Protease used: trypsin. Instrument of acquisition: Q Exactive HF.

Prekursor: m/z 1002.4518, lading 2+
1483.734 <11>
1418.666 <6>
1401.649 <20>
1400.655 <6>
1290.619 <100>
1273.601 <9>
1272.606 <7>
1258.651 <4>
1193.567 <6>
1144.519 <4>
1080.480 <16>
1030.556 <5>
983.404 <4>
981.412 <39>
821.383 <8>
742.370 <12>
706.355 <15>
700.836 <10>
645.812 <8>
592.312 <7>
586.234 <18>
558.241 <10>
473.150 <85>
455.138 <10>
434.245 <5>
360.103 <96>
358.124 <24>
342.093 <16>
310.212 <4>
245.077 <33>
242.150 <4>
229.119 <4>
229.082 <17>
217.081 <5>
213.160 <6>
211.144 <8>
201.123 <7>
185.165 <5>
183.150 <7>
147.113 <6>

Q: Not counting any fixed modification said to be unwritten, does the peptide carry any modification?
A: Yes - acetylation on the N-terminus and carbamidomethylation on C10.

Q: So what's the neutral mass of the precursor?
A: M = (m/z − 1.00728) × 2 = 2002.889 Da.

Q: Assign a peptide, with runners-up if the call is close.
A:
  [Acetyl]-ADEDIQPIVC[Carbamidomethyl]DNGTGMVK [99%]

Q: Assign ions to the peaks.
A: 147.113 = y1, 183.150 = PI-CO internal, 185.165 = IV-CO internal, 201.123 = DI-CO internal, 211.144 = PI internal, 213.160 = IV internal, 217.081 = DE-CO internal, 229.082 = b2, 229.119 = DI internal, 242.150 = IQ internal, 245.077 = DE internal, 310.212 = PIV internal, 342.093 = DED-H2O internal, 358.124 = b3, 360.103 = DED internal, 434.245 = y4, 455.138 = b4-H2O, 473.150 = b4, 558.241 = a5, 586.234 = b5, 592.312 = y6, 645.812 = y12^2+, 700.836 = y13-H2O^2+, 706.355 = y7, 821.383 = y8, 981.412 = y9, 1080.480 = y10, 1193.567 = y11, 1272.606 = y12-H2O, 1273.601 = y12-NH3, 1290.619 = y12, 1400.655 = y13-H2O, 1401.649 = y13-NH3, 1418.666 = y13

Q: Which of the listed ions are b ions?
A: b2, b3, b4 and b5.

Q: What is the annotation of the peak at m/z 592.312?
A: What appears at m/z 592.312 is y6, namely the last 6 residues (GTGMVK), charge 1+.

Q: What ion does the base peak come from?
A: The peak at m/z 1290.619 belongs to y12, i.e. the last 12 residues (PIVCDNGTGMVK), charge 1+.